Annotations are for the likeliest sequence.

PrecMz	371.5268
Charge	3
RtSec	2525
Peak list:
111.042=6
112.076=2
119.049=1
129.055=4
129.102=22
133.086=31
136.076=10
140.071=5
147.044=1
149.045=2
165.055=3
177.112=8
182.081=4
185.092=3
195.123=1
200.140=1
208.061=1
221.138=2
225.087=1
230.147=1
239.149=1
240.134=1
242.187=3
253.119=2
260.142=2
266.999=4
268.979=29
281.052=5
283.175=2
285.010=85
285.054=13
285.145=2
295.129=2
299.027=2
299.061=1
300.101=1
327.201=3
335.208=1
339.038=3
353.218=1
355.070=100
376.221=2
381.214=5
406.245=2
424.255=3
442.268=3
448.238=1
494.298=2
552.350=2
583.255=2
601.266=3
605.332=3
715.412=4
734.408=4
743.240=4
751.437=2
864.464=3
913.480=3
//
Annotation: 182.081 -> y1 +Y, 253.119 -> y2 +A, 381.214 -> y3 +K, 494.298 -> y4 +L, 751.437 -> y6 +KE, 376.221 -> y6^2+, 605.332 -> y5-H2O, 734.408 -> y6-NH3, 864.464 -> y7-H2O, 601.266 -> b5-H2O, 913.480 -> b8-H2O, 136.076 -> imm(Y)
Best match: ETMKELKAY
How sure: 90%
Other contenders: none in contention
Formula: C49H81N11O16S
Error: +0.2 ppm
Share of listed intensity explained: 10%
Backbone bonds with an ion: 5 of 8
From protein: Apolipoprotein E (APOE, P02649)
Measured neutral mass: 1111.559 Da

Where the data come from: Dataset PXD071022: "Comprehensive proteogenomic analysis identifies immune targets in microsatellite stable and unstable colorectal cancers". Derived from Homo sapiens. Experimental condition: material: primary tumor tissue (large intestine); clinical group: colorectal adenocarcinoma; extract: HLA class I peptides (W6/32 immunoprecipitation). Undigested sample; no protease applied. The instrument in this experiment was Orbitrap Ascend.